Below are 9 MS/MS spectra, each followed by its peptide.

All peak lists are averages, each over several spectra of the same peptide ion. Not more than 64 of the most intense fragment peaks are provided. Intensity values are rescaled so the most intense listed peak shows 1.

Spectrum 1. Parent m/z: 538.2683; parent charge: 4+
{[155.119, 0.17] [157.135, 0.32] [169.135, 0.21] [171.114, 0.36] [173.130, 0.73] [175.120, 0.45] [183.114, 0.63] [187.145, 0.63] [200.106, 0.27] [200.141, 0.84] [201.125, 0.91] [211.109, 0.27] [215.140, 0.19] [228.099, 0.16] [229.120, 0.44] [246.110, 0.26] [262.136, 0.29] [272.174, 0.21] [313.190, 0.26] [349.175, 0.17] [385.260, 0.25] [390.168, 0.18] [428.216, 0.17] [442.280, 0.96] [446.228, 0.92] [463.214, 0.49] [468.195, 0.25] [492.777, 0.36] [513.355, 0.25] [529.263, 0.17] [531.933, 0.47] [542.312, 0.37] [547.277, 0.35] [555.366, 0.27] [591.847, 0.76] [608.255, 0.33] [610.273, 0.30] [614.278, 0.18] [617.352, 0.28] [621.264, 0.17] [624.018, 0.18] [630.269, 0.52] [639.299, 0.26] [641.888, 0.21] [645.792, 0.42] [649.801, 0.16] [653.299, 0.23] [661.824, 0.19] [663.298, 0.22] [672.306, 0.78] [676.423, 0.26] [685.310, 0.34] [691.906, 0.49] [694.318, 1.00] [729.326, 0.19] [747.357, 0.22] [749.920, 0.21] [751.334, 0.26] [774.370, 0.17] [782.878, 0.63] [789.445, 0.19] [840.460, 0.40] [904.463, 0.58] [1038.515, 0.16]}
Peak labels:
ion	m/z
b3-H2O+	228.10
b3+	246.11
y2+	262.14
y3+	349.18
y4-H2O+	428.22
y4+	446.23
y5-H2O+	529.26
y5+	547.28
y11++	661.82
y13++	747.36
y14-NH3++	774.37
y14++	782.88
y9+	1038.52
Interpretation: SGTLNIAGNHFDFTKTPSDK
Match probability: 0.99
Matched intensity: 16%

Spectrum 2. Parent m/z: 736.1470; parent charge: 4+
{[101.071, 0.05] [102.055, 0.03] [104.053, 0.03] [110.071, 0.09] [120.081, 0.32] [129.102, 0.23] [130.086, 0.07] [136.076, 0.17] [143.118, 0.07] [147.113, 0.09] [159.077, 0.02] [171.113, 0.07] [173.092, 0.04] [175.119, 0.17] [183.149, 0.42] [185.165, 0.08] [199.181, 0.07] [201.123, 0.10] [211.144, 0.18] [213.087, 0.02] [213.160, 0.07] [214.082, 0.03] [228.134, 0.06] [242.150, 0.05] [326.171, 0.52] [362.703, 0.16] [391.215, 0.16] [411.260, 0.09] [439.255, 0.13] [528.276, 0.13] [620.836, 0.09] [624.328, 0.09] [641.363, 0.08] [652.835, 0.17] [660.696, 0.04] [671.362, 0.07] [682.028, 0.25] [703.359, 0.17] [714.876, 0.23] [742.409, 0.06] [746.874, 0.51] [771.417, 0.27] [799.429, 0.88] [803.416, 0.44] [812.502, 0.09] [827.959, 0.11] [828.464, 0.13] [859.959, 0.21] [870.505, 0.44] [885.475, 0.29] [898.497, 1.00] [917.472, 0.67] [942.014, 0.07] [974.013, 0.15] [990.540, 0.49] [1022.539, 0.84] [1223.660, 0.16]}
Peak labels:
ion	m/z
Imm-E	102.06
Imm-M	104.05
TG internal	159.08
y1+	175.12
PI-CO internal	183.15
IS internal	201.12
PI internal	211.14
PD internal	213.09
PID internal	326.17
b6-H2O++	362.70
b7-H2O++	391.22
PIDI internal	439.26
b4+	528.28
y11-CH4SO++	620.84
y10++	624.33
b5+	641.36
y11++	652.84
y12-CH4SO++	671.36
y18+++	682.03
y12++	703.36
y13-CH4SO++	714.88
b6+	742.41
y13++	746.87
y14-CH4SO++	771.42
b7+	799.43
y14++	803.42
y15-CH4SO++	827.96
y15-CH4SO++ M+1	828.46
y15++	859.96
a8+	870.51
y16-CH4SO++	885.48
b8+	898.50
y16++	917.47
y17-CH4SO++	942.01
y17++	974.01
y18-CH4SO++	990.54
y18++	1022.54
b11+	1223.66
Interpretation: RIEELTGVPIDIISTGPDRTETM(+15.99)ILR
Match probability: 0.99
Matched intensity: 85%

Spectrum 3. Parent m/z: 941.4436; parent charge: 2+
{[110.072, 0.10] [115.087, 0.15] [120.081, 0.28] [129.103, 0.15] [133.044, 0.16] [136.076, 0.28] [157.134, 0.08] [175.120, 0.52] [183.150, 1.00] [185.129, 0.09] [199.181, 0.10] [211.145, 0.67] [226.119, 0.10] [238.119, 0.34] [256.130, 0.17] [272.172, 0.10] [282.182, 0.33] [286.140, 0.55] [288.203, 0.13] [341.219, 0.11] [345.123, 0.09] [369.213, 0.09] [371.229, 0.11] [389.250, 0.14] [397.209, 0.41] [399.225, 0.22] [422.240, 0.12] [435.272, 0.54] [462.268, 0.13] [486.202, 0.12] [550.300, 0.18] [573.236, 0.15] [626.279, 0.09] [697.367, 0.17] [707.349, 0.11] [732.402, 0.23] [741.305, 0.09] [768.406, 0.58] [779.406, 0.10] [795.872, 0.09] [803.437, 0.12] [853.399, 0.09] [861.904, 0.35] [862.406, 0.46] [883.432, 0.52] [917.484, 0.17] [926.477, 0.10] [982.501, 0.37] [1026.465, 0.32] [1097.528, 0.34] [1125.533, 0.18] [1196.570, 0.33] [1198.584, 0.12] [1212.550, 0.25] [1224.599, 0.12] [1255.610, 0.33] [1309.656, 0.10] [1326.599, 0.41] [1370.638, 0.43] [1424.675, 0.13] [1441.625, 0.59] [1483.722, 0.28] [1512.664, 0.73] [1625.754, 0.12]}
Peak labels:
ion	m/z
Imm-F	120.08
Imm-C(cam)	133.04
y1+	175.12
b3+	345.12
b5+	573.24
y6+	707.35
y9+	1026.47
y10+	1125.53
y11+	1196.57
y12+	1309.66
y13+	1424.68
Interpretation: SPC(+57.02)LDIAVGFDNFEAAR
Match probability: 0.90
Matched intensity: 15%

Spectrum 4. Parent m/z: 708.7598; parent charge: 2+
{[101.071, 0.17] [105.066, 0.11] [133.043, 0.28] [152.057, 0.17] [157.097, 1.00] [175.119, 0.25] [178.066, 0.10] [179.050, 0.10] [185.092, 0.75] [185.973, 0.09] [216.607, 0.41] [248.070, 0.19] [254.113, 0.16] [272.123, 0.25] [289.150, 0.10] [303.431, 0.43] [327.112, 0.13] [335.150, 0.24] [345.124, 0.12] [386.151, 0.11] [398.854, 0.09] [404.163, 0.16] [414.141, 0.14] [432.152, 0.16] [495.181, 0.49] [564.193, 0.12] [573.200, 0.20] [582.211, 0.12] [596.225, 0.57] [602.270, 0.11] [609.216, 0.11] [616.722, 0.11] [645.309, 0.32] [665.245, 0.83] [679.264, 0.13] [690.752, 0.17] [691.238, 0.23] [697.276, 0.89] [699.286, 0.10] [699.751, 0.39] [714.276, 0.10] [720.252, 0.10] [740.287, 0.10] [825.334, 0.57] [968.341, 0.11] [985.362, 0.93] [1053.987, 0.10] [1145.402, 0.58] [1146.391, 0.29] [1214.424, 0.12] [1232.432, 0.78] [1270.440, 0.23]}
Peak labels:
ion	m/z
Imm-Q	101.07
Imm-C(cam)	133.04
a2+	157.10
y1+	175.12
b2+	185.09
SC(+57.02) internal	248.07
b3-H2O+	254.11
b3+	272.12
PSC(+57.02)-H2O internal	327.11
y2+	335.15
PSC(+57.02) internal	345.12
y6-H2O++	404.16
b4-H2O+	414.14
b4+	432.15
y3+	495.18
y8-H2O++	564.19
y8++	573.20
y4+	596.23
y9++	616.72
y10++	665.25
y5-H2O+	679.26
y5+	697.28
parent-H2O++	699.75
b6+	720.25
y6+	825.33
y7-NH3+	968.34
y7+	985.36
y8+	1145.40
y8+ M+1	1146.39
y9-H2O+	1214.42
y9+	1232.43
Interpretation: SPSC(+57.02)C(+57.02)QTTC(+57.02)C(+57.02)R
Match probability: 0.99
Matched intensity: 77%

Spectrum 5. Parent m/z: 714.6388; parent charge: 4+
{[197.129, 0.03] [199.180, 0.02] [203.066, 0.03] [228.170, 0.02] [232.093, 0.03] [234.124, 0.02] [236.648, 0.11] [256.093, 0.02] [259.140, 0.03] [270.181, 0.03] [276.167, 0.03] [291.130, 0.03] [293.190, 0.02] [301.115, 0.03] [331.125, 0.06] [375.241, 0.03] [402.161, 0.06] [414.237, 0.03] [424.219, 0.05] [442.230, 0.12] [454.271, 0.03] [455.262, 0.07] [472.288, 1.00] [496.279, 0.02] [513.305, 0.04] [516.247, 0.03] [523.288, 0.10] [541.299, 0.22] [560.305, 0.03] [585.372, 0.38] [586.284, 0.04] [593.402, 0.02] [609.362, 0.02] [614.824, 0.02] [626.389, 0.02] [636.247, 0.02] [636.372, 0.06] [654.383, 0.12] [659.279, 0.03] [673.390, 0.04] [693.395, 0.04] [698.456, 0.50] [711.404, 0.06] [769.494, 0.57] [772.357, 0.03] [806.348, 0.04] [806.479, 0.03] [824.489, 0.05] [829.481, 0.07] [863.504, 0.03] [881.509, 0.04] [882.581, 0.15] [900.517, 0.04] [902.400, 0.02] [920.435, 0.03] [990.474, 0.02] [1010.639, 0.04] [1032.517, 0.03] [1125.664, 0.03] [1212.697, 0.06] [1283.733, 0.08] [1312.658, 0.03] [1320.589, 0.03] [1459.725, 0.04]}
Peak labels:
ion	m/z
PV internal	197.13
SD internal	203.07
b3+	232.09
y4++	236.65
y2-NH3+	259.14
VIG internal	270.18
y2+	276.17
y5++	293.19
GEN internal	301.12
SDQ internal	331.13
ASDQ internal	402.16
a5+	414.24
b5-H2O+	424.22
b5+	442.23
y4-H2O+	454.27
y4-NH3+	455.26
y4+	472.29
a6+	513.31
b6-H2O+	523.29
b6+	541.30
y5+	585.37
PLVIGL internal	593.40
a7+	626.39
b7-H2O+	636.37
b7+	654.38
b8-H2O+	693.40
y6+	698.46
b8+	711.40
y7+	769.49
b9-H2O+	806.48
b9+	824.49
b10-H2O+	863.50
b10+	881.51
y8+	882.58
y9+	1010.64
y10+	1125.66
y11+	1212.70
y12+	1283.73
b14+	1312.66
b15+	1459.73
Interpretation: SGSPLVIGLGMGENFIASDQLALLPVTR
Match probability: 0.99
Matched intensity: 86%

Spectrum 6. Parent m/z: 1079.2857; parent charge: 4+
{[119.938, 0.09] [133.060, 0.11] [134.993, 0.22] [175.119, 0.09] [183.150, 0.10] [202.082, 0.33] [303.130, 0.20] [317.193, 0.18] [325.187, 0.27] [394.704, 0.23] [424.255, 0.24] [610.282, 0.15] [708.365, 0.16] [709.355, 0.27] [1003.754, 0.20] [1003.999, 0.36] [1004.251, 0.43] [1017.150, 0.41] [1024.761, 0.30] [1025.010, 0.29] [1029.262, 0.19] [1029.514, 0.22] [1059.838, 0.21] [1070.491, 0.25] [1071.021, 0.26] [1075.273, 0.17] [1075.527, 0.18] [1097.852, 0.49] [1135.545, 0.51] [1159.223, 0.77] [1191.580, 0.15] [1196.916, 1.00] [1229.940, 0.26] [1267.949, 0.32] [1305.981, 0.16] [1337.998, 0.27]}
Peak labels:
ion	m/z
y1+	175.12
b2+	202.08
b3+	303.13
y3+	317.19
PLN internal	325.19
y7++	394.70
PLNV internal	424.26
b6-NH3+	610.28
b7-H2O+	708.37
b7-NH3+	709.36
y35++++	1003.75
y35++++ M+1	1004.00
y35++++ M+2	1004.25
y26+++	1017.15
y27+++	1059.84
y28+++	1097.85
y29+++	1135.55
y30+++	1159.22
y31+++	1196.92
y32+++	1229.94
y33+++	1267.95
y35+++	1338.00
Interpretation: SNTPLNVLALNQPENIENRVNIC(+57.02)YFALSPEDEARDAAR
Match probability: 0.90
Matched intensity: 73%

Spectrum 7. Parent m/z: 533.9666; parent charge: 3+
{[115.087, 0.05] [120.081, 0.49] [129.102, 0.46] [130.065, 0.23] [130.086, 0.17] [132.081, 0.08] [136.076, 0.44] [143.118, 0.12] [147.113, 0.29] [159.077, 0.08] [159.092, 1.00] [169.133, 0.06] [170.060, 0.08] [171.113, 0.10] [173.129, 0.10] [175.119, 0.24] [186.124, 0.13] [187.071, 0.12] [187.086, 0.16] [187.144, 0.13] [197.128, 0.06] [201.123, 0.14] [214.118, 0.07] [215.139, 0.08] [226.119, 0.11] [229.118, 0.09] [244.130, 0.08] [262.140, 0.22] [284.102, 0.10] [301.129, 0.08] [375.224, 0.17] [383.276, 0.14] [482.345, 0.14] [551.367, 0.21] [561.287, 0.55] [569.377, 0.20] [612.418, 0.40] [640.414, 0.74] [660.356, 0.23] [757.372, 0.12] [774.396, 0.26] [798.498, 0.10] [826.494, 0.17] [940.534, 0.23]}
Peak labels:
ion	m/z
y1-H2O+	129.10
y1-NH3+	130.09
y1+	147.11
SA internal	159.08
Imm-W	159.09
NV-CO internal	186.12
GE internal	187.07
LD-CO internal	201.12
NV internal	214.12
LD internal	229.12
y2-H2O+	244.13
y2+	262.14
WN internal	301.13
y3+	375.22
b3+	383.28
b4+	482.35
b5-H2O+	551.37
y5+	561.29
b5+	569.38
a6+	612.42
b6+	640.41
y6+	660.36
y7-NH3+	757.37
y7+	774.40
a7+	798.50
b7+	826.49
b8+	940.53
Interpretation: RIIVSAWNVGELDK
Match probability: 0.99
Matched intensity: 71%

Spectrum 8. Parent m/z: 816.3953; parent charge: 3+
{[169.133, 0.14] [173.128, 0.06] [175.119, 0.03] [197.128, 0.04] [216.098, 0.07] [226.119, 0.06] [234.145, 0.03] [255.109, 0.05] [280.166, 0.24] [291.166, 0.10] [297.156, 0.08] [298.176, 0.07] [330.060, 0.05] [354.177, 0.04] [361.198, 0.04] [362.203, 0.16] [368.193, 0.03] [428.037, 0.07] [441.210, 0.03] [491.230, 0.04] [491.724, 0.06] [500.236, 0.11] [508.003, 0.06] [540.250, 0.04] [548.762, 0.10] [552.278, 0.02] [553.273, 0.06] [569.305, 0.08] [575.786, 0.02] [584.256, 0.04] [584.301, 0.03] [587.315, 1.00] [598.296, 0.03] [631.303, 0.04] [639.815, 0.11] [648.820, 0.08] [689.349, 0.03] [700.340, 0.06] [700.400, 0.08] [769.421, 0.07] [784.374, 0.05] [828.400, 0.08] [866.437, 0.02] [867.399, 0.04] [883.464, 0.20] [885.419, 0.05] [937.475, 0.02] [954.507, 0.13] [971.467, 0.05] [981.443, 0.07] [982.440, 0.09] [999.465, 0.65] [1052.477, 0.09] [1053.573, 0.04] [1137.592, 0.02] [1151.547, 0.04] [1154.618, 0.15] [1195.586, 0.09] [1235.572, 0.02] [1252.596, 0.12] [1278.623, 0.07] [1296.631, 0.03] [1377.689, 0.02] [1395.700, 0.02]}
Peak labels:
ion	m/z
PV-CO internal	169.13
PV internal	197.13
b2+	216.10
PQ internal	226.12
y2+	234.15
PVT-H2O internal	280.17
y3+	291.17
PQA internal	297.16
PVT internal	298.18
PQAG internal	354.18
y4+	362.20
GNPV internal	368.19
PQAGS internal	441.21
b9-NH3++	491.72
b9++	500.24
b10-NH3++	540.25
b10++	548.76
b5+	553.27
y6-H2O+	569.31
y6+	587.32
b11++	598.30
b12-H2O++	639.82
b12++	648.82
b13-H2O++	689.35
b6+	700.34
y7+	700.40
y8-H3PO4+	769.42
b7+	828.40
y8+	867.40
y9-H3PO4+	883.46
b8+	885.42
y10-H3PO4+	954.51
a9+	971.47
y9+	981.44
b9-NH3+	982.44
b9+	999.47
y10+	1052.48
y11-H3PO4+	1053.57
y11+	1151.55
y12-H3PO4+	1154.62
b11+	1195.59
y12-NH3+	1235.57
y12+	1252.60
b12-H2O+	1278.62
b12+	1296.63
b13-H2O+	1377.69
b13+	1395.70
Interpretation: SQTVHFQGNPVTVANS(+79.97)IPQAGSK
Match probability: 0.99
Matched intensity: 88%

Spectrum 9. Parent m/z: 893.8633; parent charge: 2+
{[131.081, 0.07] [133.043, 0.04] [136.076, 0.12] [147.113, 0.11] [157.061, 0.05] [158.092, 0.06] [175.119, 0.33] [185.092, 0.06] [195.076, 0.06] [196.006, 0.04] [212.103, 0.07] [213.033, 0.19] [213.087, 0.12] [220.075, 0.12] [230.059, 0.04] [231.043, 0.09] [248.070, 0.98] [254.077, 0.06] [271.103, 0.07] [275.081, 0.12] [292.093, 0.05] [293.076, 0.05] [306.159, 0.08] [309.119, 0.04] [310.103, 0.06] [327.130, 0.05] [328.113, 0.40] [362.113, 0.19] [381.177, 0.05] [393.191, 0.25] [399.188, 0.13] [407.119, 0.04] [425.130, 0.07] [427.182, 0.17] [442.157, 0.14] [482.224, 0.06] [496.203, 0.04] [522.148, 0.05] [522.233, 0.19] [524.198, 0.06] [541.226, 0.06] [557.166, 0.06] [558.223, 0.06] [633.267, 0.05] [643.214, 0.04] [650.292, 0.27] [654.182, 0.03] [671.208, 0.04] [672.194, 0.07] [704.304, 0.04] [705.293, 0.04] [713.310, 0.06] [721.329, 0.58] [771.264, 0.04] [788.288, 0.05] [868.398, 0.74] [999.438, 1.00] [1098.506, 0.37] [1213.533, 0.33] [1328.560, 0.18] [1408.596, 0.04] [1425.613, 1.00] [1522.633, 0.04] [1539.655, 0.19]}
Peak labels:
ion	m/z
Imm-C(cam)	133.04
y1-NH3+	158.09
y1+	175.12
PD-CO internal	185.09
NP internal	212.10
PD internal	213.09
a2+	220.08
b2-H2O+	230.06
b2+	248.07
C(+57.02)N internal	275.08
y2+	306.16
NPD internal	327.13
PDD internal	328.11
b3+	362.11
y3+	393.19
PDDV internal	427.18
NPDD internal	442.16
y4+	522.23
b5-NH3+	557.17
PDDVM internal	558.22
y5-NH3+	633.27
y5+	650.29
b6-H2O+	671.21
b6-NH3+	672.19
y6-NH3+	704.30
PDDVMF internal	705.29
y12++	713.31
y6+	721.33
b7-NH3+	771.26
b7+	788.29
y7+	868.40
y8+	999.44
y9+	1098.51
y10+	1213.53
y11+	1328.56
y12-NH3+	1408.60
y12+	1425.61
y13-NH3+	1522.63
y13+	1539.66
Interpretation: SC(+57.02)NPDDVMFAQESMR
Match probability: 0.99
Matched intensity: 84%

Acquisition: organism=Escherichia coli. Peptides were fragmented with HCD.